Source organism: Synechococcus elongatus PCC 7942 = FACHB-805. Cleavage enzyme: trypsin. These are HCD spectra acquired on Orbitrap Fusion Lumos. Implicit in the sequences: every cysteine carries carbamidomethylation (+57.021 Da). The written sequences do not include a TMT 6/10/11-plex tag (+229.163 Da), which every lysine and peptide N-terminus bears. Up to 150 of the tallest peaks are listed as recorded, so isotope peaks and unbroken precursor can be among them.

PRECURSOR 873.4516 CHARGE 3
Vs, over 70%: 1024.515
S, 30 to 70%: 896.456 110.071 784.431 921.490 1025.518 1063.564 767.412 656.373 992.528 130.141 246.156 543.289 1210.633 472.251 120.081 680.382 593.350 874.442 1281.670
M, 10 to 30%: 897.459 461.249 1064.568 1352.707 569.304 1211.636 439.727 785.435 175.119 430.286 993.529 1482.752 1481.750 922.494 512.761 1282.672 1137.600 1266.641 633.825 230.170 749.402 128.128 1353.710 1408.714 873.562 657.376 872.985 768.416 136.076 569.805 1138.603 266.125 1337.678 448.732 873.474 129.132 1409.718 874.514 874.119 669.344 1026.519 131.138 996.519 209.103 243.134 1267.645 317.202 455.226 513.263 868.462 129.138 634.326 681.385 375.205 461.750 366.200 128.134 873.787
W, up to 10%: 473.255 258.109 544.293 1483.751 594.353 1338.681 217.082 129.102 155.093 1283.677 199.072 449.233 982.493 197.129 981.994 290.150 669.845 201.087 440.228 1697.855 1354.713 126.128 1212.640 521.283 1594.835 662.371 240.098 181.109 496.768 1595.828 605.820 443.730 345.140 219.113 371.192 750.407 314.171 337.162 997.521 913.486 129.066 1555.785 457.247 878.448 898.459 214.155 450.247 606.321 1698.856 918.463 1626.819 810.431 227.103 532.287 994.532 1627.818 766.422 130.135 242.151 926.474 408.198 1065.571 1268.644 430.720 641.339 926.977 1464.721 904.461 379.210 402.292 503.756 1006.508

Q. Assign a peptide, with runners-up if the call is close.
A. SLYSSEQIEAAFAAHQIAPEAR
Match confidence: firm

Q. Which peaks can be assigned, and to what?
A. 110.07 is imm H, 120.08 is imm F, 126.13 is reporter ion, 128.13 is reporter ion, 128.13 is reporter ion, 129.13 is reporter ion, 129.14 is reporter ion, 130.14 is reporter ion, 130.14 is reporter ion, 131.14 is reporter ion, 136.08 is imm Y, 175.12 is y1, 181.11 is int AH-28, 199.07 is int SE-18, 201.09 is int EA, 209.10 is int AH, 214.16 is int QI-28, 217.08 is int SE, 219.11 is int AF, 227.10 is int PE, 230.17 is intact tag, 240.10 is int EQ-18, 242.15 is int QI, 243.13 is int IE, 246.16 is y2, 258.11 is int EQ, 266.13 is int HQ, 290.15 is int AAF, 314.17 is int IEA, 317.20 is b1, 337.16 is int AHQ, 345.14 is int SEQ, 371.19 is int EQI, 379.21 is int HQI, 402.29 is a2, 408.20 is int AAHQ, 430.29 is b2, 450.25 is int AHQI, 455.23 is y4-17, 461.25 is y8^2, 461.75 is y8^2 iso1, 472.25 is y4, 473.26 is y4 iso1, 496.77 is y9^2, 532.29 is y10^2, 543.29 is y5, 544.29 is y5 iso1, 593.35 is b3, 594.35 is b3 iso1, 605.82 is y11^2, 606.32 is y11^2 iso1, 641.34 is y12^2, 656.37 is y6, 657.38 is y6 iso1, 662.37 is b4-18, 680.38 is b4, 681.39 is b4 iso1, 749.40 is b5-18, 750.41 is b5-18 iso1, 766.42 is y7-18, 767.41 is b5, 768.42 is b5 iso1, 784.43 is y7, 785.44 is y7 iso1, 868.46 is a6, 878.45 is b6-18, 896.46 is b6, 897.46 is b6 iso1, 898.46 is b6 iso2, 904.46 is y8-17, 921.49 is y8, 922.49 is y8 iso1, 926.47 is y17^2, 926.98 is y17^2 iso1, 981.99 is b16^2, 982.49 is b16^2 iso1, 992.53 is y9, 993.53 is y9 iso1, 994.53 is y9 iso2, 996.52 is a7, 997.52 is a7 iso1, 1006.51 is b7-18, 1024.52 is b7, 1025.52 is b7 iso1, 1026.52 is b7 iso2, 1063.56 is y10, 1064.57 is y10 iso1, 1065.57 is y10 iso2, 1137.60 is b8, 1138.60 is b8 iso1, 1210.63 is y11, 1211.64 is y11 iso1, 1212.64 is y11 iso2, 1266.64 is b9, 1267.65 is b9 iso1, 1268.64 is b9 iso2, 1281.67 is y12, 1282.67 is y12 iso1, 1283.68 is y12 iso2, 1337.68 is b10, 1338.68 is b10 iso1, 1352.71 is y13, 1353.71 is y13 iso1, 1354.71 is y13 iso2, 1408.71 is b11, 1409.72 is b11 iso1, 1464.72 is y14-17, 1481.75 is y14, 1482.75 is y14 iso1, 1483.75 is y14 iso2, 1555.79 is b12, 1594.84 is y15, 1595.83 is y15 iso1, 1626.82 is b13, 1627.82 is b13 iso1, 1697.86 is b14, 1698.86 is b14 iso1

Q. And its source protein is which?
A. Ribosomal RNA small subunit methyltransferase A (rsmA, Q31RH6), residues 230 to 251.